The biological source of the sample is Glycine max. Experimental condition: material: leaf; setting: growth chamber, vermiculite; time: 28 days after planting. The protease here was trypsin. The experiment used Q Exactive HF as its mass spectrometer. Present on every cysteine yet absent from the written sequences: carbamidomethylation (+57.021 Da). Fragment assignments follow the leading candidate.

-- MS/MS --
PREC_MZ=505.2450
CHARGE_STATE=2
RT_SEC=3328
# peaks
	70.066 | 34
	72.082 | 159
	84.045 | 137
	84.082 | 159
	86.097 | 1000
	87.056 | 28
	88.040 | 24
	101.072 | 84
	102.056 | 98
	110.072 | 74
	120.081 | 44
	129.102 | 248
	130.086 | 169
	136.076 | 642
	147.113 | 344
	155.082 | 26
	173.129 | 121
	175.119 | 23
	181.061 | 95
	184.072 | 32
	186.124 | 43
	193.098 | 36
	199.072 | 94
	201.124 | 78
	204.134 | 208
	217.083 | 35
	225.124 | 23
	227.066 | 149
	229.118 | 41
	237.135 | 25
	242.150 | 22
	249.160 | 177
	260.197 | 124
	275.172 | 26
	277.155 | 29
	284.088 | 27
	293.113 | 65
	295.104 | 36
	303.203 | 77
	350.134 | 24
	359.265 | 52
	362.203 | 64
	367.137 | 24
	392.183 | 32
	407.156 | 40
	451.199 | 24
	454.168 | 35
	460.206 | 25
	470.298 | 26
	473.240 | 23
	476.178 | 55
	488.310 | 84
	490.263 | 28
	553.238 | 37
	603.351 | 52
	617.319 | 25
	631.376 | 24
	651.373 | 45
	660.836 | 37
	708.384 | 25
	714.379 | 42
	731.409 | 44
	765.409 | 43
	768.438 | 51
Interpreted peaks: 147.11 (y1 +K), 260.20 (y2 +I), 359.27 (y3 +V), 488.31 (y4 +E), 651.37 (y5 +Y), 708.38 (y6 +G), 765.41 (y7 +G), 129.10 (y1-H2O), 130.09 (y1-NH3), 470.30 (y4-H2O), 227.07 (b2-H2O), 284.09 (b3-H2O), 102.06 (a1), 217.08 (a2), 201.12 (internal EV-CO), 229.12 (internal EV), 293.11 (internal YE), 350.13 (internal GYE), 392.18 (internal YEV), 407.16 (internal GGYE), 72.08 (immonium V), 84.05 (immonium E-H2O), 84.08 (immonium K-NH3), 86.10 (immonium L/I), 88.04 (immonium D), 136.08 (immonium Y)
Ranking:
1. EDGGYEVIK (confident, 98%)
Modified residues: none; Formula: C44H68N10O17; Share of listed intensity explained: 67%; Bonds covered: 7 of 8; Observed mass: 1008.475 Da; Residues the ladder does not order: E1-D2